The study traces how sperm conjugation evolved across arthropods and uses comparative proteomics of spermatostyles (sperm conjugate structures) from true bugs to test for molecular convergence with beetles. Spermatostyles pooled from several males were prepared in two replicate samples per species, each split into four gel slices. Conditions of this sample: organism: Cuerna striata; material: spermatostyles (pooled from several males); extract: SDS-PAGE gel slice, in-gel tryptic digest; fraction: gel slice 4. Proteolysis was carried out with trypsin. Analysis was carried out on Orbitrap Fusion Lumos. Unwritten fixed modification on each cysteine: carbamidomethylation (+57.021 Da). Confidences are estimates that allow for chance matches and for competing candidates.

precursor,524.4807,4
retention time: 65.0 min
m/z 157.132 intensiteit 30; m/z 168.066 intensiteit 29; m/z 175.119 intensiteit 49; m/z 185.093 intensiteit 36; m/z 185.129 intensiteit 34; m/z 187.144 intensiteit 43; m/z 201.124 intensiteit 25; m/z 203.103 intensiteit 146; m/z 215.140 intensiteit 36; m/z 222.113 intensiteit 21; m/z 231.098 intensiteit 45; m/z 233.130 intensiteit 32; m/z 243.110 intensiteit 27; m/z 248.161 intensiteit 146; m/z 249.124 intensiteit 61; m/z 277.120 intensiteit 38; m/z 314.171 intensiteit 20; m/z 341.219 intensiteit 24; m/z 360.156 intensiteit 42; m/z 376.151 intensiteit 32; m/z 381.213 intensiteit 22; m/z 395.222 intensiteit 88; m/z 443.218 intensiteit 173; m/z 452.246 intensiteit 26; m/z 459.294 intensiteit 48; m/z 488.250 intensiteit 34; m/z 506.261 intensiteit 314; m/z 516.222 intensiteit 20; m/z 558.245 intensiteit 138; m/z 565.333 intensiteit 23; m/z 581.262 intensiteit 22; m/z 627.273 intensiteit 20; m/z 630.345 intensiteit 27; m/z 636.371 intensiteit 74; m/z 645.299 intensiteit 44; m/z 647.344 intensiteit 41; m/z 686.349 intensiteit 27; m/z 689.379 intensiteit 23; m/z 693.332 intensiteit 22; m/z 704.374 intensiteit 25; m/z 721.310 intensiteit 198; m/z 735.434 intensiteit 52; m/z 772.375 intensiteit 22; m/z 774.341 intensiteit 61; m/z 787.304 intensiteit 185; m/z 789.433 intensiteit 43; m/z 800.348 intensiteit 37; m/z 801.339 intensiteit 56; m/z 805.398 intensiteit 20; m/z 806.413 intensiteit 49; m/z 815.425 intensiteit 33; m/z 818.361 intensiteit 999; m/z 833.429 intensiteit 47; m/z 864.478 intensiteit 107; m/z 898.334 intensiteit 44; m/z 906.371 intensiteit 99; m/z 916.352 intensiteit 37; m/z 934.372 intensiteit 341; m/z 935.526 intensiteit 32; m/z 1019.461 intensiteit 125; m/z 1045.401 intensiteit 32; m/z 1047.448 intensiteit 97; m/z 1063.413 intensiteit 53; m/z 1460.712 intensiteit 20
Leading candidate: TECEDRPEFIPYDHMR (90%)
Error: +0.1 ppm
Intensity explained: 39%
Source protein: Cytochrome c oxidase subunit (g.5564, A0A1B6EWI5)
Residues: 84-99
Neutral mass: 2093.894 Da
Order not fixed by the main ion series: T1-E2, C3-D5, R6-I10, H14-M15
Interpreted peaks: 175.119 y1+; 203.103 a2+; 222.113 y3++; 231.098 b2+; 376.151 int PYD; 443.218 y3+; 558.245 y4+; 721.310 y5+; 800.348 y6-H2O+; 801.339 y6-NH3+; 818.361 y6+; 1460.712 y11+